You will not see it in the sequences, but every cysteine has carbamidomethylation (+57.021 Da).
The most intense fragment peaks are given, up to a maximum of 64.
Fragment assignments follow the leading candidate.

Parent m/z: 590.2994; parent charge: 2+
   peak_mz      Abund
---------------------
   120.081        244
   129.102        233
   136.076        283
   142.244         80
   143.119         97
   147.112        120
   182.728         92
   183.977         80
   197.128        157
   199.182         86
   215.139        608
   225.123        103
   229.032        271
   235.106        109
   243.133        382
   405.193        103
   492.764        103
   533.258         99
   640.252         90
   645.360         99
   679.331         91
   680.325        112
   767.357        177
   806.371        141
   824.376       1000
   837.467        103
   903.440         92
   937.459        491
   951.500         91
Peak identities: y7 824.376, a2 215.139, y8 937.459, b2 243.133, immonium F 120.081, y1-H2O 129.102, y6 767.357, y7-H2O 806.371, y1 147.112, y5 680.325, SF internal 235.106, y3 405.193, b2-H2O 225.123, y4 533.258
ID: ELIGSFQEEK
Confidence: very strong
Molecular formula: C52H82N12O19 | Monoisotopic mass: 1178.5819 Da | Mass error: +2.0 ppm | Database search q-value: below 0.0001 | Protein: Autophagy-related protein 2 homolog B (ATG2B, Q96BY7) | Measured neutral mass: 1178.584 Da | Residues the ladder does not order: E1-L2

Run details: The sample was sourced from Homo sapiens. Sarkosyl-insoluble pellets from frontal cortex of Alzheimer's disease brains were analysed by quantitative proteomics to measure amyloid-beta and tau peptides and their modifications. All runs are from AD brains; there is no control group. Recorded for this sample: material: frontal cortex; clinical group: Alzheimer's disease. The digestion used trypsin. Peptides were fragmented with HCD and the spectra were recorded on Orbitrap Eclipse.